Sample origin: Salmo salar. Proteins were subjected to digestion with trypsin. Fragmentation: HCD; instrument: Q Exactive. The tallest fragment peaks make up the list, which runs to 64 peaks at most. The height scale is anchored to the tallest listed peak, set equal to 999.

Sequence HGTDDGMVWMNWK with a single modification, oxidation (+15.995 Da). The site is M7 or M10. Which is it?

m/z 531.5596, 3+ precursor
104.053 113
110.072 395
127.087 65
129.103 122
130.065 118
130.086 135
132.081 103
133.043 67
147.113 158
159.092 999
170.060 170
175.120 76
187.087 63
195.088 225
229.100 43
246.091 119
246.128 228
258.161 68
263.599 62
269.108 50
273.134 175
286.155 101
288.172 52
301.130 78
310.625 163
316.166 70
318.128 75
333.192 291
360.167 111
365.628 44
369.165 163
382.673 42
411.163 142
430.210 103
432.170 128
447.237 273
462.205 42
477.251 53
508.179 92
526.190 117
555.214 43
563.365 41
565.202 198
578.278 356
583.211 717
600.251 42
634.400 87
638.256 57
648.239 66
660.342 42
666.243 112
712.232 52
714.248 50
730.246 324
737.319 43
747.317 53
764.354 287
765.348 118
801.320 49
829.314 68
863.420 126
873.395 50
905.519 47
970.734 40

The residue carrying it is M7: HGTDDGM(+15.99)VWMNWK. With the modification on M7 there is a fit to y4 at 578.278, b7 at 730.246 and y5 at 764.354; with it on M10 there is not.

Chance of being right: 99%
Peak assignments: y1 at 147.113 | y2 at 333.192 | y3 at 447.237 | y4 at 578.278 | y5 at 764.354 | y6 at 863.420 | b2 at 195.088 | b4 at 411.163 | b5 at 526.190 | b5++ at 263.599 | b6 at 583.211 | b7 at 730.246 | b7++ at 365.628 | b8 at 829.314 | y1-H2O at 129.103 | y1-NH3 at 130.086 | y2-NH3 at 316.166 | y3-NH3 at 430.210 | b5-H2O at 508.179 | b6-H2O at 565.202 | b7-H2O at 712.232 | a6 at 555.214 | a8 at 801.320 | int MN at 246.091 | int VW-CO at 258.161 | int NW-CO at 273.134 | int VW at 286.155 | int NW at 301.130 | int WM at 318.128 | int WMN at 432.170 | immonium M at 104.053 | immonium H at 110.072 | immonium W at 159.092